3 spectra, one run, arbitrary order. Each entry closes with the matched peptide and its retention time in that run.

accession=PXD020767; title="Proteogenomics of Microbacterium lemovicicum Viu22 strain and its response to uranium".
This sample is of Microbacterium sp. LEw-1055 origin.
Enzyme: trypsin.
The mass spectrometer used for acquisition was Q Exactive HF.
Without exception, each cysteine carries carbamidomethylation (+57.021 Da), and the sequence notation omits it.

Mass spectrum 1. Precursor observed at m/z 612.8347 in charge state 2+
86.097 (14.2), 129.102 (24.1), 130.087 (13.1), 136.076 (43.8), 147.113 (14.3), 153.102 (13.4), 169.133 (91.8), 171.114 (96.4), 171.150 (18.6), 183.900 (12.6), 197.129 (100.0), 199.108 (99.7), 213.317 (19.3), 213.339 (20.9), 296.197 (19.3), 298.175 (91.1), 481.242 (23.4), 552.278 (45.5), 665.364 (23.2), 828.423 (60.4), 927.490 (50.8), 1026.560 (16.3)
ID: TPVVYIANGYK - 99%
Explained peaks:
86.097 → Imm-L/I
129.102 → y1-H2O
130.087 → y1-NH3
136.076 → Imm-Y
147.113 → y1
169.133 → PV-CO internal
171.114 → a2
197.129 → PV internal
199.108 → b2
296.197 → PVV internal
298.175 → b3
481.242 → y4
552.278 → y5
665.364 → y6
828.423 → y7
927.490 → y8
1026.560 → y9
RT (min): 61.7

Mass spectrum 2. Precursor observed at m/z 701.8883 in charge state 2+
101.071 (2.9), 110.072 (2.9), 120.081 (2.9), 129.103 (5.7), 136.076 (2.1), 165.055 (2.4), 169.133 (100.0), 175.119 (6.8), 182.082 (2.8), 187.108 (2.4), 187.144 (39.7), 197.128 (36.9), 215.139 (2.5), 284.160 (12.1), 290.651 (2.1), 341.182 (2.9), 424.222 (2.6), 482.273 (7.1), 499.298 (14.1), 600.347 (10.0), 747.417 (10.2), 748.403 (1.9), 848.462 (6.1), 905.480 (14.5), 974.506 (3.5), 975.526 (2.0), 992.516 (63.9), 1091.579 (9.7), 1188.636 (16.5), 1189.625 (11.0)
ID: TIPVSGTFTPVQR - 99%
Explained peaks:
101.071 → Imm-Q
120.081 → Imm-F
175.119 → y1
187.108 → VS internal
187.144 → a2
197.128 → b2-H2O
215.139 → b2
284.160 → PVS internal
341.182 → PVSG internal
482.273 → y4-NH3
499.298 → y4
600.347 → y5
747.417 → y6
848.462 → y7
905.480 → y8
974.506 → y9-H2O
992.516 → y9
1091.579 → y10
1188.636 → y11
RT (min): 65.4

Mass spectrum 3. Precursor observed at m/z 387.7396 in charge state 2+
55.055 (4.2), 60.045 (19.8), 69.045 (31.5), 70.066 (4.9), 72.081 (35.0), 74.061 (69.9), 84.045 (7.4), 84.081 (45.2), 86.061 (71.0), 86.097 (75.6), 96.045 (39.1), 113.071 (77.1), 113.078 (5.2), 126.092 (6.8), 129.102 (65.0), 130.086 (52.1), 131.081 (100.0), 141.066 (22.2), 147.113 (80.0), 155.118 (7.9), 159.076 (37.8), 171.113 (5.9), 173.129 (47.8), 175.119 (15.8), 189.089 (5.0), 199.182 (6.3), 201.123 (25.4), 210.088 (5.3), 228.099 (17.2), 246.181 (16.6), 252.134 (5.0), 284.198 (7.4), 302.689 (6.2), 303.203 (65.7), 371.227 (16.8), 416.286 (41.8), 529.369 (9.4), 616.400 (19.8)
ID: GTSLLGVK - 99%
Explained peaks:
60.045 → Imm-S
72.081 → Imm-V
74.061 → Imm-T
84.081 → Imm-K-NH3
86.097 → Imm-L/I
129.102 → y1-H2O
130.086 → y1-NH3
131.081 → a2
141.066 → b2-H2O
147.113 → y1
159.076 → b2
171.113 → LG internal
173.129 → SL-CO internal
201.123 → SL internal
228.099 → b3-H2O
246.181 → y2
284.198 → LLG internal
303.203 → y3
371.227 → SLLG internal
416.286 → y4
529.369 → y5
616.400 → y6
RT (min): 45.2